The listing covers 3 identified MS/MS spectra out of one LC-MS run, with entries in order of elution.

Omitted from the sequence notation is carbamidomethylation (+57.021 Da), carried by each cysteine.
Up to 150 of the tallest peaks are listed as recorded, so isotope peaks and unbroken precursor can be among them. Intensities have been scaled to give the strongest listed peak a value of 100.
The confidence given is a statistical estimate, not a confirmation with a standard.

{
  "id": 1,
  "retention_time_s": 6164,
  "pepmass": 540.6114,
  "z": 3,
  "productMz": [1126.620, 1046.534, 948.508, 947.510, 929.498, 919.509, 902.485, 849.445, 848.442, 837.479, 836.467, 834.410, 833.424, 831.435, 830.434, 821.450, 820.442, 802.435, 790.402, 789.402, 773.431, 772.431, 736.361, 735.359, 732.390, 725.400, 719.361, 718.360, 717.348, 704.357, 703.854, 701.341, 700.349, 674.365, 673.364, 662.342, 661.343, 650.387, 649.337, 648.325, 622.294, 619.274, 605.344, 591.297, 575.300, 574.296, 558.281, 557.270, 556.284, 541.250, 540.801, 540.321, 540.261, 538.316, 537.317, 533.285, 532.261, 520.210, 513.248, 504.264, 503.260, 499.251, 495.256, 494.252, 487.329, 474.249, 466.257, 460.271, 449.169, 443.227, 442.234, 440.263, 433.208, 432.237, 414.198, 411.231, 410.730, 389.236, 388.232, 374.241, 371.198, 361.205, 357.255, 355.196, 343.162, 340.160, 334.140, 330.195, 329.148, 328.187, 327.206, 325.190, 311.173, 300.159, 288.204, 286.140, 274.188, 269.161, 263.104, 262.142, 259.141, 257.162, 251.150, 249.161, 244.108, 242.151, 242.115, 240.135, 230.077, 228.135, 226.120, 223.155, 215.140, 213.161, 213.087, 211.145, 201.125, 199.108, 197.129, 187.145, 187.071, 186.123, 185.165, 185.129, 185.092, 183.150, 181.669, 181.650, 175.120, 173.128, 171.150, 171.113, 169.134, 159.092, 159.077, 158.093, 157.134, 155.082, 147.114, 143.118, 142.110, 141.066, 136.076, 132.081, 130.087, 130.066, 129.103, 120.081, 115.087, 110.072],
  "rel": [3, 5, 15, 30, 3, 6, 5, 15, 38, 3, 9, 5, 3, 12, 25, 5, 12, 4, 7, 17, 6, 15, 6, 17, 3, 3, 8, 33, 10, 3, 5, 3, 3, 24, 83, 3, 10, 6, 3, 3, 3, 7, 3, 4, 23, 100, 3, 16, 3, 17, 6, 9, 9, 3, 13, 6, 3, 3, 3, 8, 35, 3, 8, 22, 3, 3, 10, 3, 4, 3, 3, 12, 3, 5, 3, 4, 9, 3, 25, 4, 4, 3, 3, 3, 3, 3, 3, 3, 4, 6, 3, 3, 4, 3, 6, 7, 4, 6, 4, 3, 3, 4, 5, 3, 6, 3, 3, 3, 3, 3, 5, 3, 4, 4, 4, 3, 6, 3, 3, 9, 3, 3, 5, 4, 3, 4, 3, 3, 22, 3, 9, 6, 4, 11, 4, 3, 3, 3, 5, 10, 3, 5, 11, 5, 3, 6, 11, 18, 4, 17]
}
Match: ADFDAVVLAGGATAWR
ID confidence: 99%
Next best: nothing close
Modifications: none; Monoisotopic mass: 1618.8104 Da; Intensity explained: 14%; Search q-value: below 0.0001; Order not shown by the fragments: A1-D2, G11-A12, A14-W15
Ion assignments:
120.081: immonium F
158.093: y1-NH3
159.077: a2
159.092: immonium W
175.120: y1
187.071: b2
334.140: b3
432.237: y3
449.169: b4
520.210: b5
533.285: y4
619.274: b6
661.343: y6
662.342: y6 13C
700.349: y7-H2O
701.341: y7-NH3
718.360: y7
719.361: y7 13C
789.402: y8
790.402: y8 13C
902.485: y9
Probably mixed in: GWLHPGSIVVADNVR, 3+, precursor 540.63. Ions: b2 244.108, y2 274.188, y3 388.232, b4 494.252, y4 503.260, y5 574.296, b6 648.325, y6 673.364, b7 735.359, y7 772.431, b8 848.442, b9 947.510, y11 1126.620

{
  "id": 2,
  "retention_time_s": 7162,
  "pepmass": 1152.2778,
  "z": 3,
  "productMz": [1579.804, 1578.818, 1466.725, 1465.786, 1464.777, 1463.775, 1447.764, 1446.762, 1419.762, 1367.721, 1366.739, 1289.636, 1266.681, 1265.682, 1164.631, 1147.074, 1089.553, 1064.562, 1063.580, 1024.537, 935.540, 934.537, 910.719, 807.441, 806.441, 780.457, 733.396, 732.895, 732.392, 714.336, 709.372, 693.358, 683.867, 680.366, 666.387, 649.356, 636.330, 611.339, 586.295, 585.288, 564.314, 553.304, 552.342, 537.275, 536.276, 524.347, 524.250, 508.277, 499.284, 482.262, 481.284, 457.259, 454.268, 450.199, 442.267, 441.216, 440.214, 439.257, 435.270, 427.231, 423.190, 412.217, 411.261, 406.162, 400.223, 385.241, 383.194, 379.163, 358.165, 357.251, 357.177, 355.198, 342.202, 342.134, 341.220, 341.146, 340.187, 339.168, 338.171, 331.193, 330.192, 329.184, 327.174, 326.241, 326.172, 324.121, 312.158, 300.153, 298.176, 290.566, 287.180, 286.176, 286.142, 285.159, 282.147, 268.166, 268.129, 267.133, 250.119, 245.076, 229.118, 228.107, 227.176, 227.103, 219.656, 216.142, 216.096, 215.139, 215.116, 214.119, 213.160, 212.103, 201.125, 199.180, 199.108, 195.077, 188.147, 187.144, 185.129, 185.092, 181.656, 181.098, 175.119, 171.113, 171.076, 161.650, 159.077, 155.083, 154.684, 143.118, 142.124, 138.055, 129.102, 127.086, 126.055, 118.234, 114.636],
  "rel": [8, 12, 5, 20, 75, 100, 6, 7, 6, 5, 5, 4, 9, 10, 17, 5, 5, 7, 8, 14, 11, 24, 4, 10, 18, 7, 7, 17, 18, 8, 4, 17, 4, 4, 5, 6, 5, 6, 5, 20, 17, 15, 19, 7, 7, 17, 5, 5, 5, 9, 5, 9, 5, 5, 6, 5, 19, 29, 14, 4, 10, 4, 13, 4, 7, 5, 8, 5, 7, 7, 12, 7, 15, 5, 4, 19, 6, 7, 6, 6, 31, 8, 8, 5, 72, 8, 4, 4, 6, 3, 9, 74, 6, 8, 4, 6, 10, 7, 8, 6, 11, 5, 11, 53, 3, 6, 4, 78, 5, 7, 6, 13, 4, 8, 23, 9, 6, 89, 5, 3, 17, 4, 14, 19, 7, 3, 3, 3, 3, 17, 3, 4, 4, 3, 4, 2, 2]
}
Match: TLAVNPEVLLLDEPTSALDPTTTEKIEEFIR
ID confidence: 99%
Next best: nothing close
Modifications: none; Monoisotopic mass: 3453.8130 Da; Intensity explained: 73%; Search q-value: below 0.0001; Order not shown by the fragments: T1-L2, P6-E13, P14-L18, F29-I30
Ion assignments:
143.118: int(AV-CO)
159.077: int(SA)
171.113: int(AV)
175.119: y1
181.098: int(PT-H2O)
185.129: int(LA)
187.144: a2
188.147: a2 13C
199.108: int(PT)
199.180: int(LL-CO)
201.125: int(EV-CO)
212.103: int(NP)
213.160: int(VL)
214.119: int(VN)
215.139: b2
216.142: b2 13C
227.103: int(PE)
227.176: int(LL)
228.107: int(PE) 13C
229.118: int(EV)
245.076: int(DE)
268.129: int(PTS-H2O)
268.166: b3-H2O
285.159: int(AVN)
286.142: int(PTS)
286.176: b3
287.180: b3 13C
300.153: int(ALD)
326.172: int(PEV)
327.174: int(PEV) 13C
341.146: int(NPE)
342.202: int(EVL)
357.177: int(PTSA)
357.251: a4
385.241: b4
406.162: int(EEF)
435.270: y3
439.257: int(PEVL)
440.214: int(VNPE)
441.216: int(VNPE) 13C
481.284: b5-H2O
482.262: b5-NH3
499.284: b5
552.342: int(PEVLL)
564.314: y4
585.288: int(PTSALD)
586.295: int(PTSALD) 13C
683.867: y11^2
693.358: y5
732.392: y12^2
732.895: y12^2 13C
733.396: y12^2 13C2
806.441: y6
807.441: y6 13C
934.537: y7
935.540: y7 13C
1024.537: y18^2
1063.580: y8
1164.631: y9
1265.682: y10
1266.681: y10 13C
1366.739: y11
1446.762: y12-NH3
1447.764: y12-NH3 13C
1463.775: y12
1464.777: y12 13C
1465.786: y12 13C2
1578.818: y13

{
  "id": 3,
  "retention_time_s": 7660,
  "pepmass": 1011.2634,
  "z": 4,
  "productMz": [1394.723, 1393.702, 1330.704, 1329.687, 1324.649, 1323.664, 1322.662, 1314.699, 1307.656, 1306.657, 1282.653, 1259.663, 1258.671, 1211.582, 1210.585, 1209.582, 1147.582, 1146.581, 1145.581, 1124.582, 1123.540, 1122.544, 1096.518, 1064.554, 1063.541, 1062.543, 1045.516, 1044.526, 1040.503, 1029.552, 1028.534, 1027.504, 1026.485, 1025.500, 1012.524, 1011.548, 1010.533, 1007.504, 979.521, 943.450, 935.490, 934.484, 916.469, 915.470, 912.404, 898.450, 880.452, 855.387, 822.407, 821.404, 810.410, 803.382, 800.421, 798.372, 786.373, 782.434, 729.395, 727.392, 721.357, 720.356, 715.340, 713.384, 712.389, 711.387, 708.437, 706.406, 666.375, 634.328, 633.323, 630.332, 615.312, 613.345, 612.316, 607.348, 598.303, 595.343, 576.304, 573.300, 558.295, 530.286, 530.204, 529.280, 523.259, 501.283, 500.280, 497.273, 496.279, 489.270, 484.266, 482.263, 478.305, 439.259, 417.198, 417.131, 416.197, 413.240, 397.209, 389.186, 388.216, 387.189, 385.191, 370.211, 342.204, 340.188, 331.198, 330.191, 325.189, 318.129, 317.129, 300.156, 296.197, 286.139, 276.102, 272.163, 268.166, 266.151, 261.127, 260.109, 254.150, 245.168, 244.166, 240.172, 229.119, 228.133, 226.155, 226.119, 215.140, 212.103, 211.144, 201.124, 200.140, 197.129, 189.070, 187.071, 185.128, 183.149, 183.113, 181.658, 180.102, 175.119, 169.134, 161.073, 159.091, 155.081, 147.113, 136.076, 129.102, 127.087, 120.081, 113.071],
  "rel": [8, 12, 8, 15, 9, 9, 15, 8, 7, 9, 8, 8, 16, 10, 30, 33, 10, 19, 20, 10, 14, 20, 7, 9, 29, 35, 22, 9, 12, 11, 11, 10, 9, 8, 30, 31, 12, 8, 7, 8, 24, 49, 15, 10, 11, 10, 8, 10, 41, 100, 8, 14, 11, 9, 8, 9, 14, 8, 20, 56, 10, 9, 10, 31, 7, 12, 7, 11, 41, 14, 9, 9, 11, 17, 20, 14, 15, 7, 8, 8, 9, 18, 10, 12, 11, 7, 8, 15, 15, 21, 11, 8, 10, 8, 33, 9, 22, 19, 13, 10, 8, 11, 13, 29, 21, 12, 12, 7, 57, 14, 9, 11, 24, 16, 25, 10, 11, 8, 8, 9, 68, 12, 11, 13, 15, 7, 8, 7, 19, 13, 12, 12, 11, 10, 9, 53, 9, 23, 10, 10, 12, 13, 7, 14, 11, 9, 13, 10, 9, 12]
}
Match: GMQVLTVADLLASDPIGPIEVGEDDLALM(+15.99)QLTSGSTGSPK
ID confidence: 99%
Next best: nothing close
Modifications: oxidation on M29; Monoisotopic mass: 4041.0174 Da; Intensity explained: 71%; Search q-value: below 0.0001; Order not shown by the fragments: G1-M2, L11-L26
Ion assignments:
127.087: int(GP-CO)
129.102: y1-H2O
147.113: y1
155.081: int(GP)
161.073: a2
183.113: int(TV-H2O)
183.149: int(PI-CO)
185.128: int(LA)
187.071: int(AD)
189.070: b2
197.129: int(LT-H2O)
200.140: int(QV-CO)
201.124: int(TV)
211.144: int(PI)
215.140: int(LT)
226.155: y2-H2O
228.133: int(QV)
229.119: int(DL)
244.166: y2
245.168: y2 13C
254.150: int(TVA-H2O)
260.109: int(MQ)
261.127: int(LM(+15.99))
268.166: int(PIG)
272.163: int(TVA)
276.102: int(M(+15.99)Q)
286.139: int(VAD)
300.156: int(ADL)
317.129: b3
318.129: b3 13C
331.198: y3
340.188: int(PIE)
342.204: int(DLL)
370.211: y4-H2O
387.189: int(TVAD)
388.216: y4
389.186: int(LM(+15.99)Q)
397.209: int(GPIE)
413.240: int(ADLL)
416.197: b4
417.198: b4 13C
439.259: int(PIEV)
478.305: int(PIGPI)
489.270: y5
496.279: int(PIEVG)
501.283: a5
523.259: y11-NH3^2
529.280: b5
530.286: b5 13C
558.295: y6-H2O
576.304: y6
607.348: int(PIGPIE)
612.316: b6-H2O
615.312: y7-H2O
630.332: b6
633.323: y7
634.328: y7 13C
711.387: b7-H2O
712.389: b7-H2O 13C
720.356: y8
721.357: y8 13C
729.395: b7
782.434: b8-H2O
800.421: b8
803.382: y9-H2O
821.404: y9
822.407: y9 13C
898.450: b9-NH3
915.470: b9
916.469: y10-H2O
934.484: y10
935.490: y10 13C
1028.534: b10
1044.526: y11-H2O
1045.516: y11-NH3
1062.543: y11
1063.541: y11 13C
1064.554: y11 13C2
1145.581: y12-CH4SO
1146.581: y12-CH4SO 13C
1147.582: y12-CH4SO 13C2
1209.582: y12
1210.585: y12 13C
1211.582: y12 13C2
1258.671: y13-CH4SO
1259.663: y13-CH4SO 13C
1282.653: b13-NH3
1322.662: y13
1323.664: y13 13C
1393.702: y14

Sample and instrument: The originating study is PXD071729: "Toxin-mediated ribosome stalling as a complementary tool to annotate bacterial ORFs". Origin (species): Mycobacterium tuberculosis H37Rv. Protein digestion was performed with trypsin. For these measurements the instrument was Orbitrap Eclipse.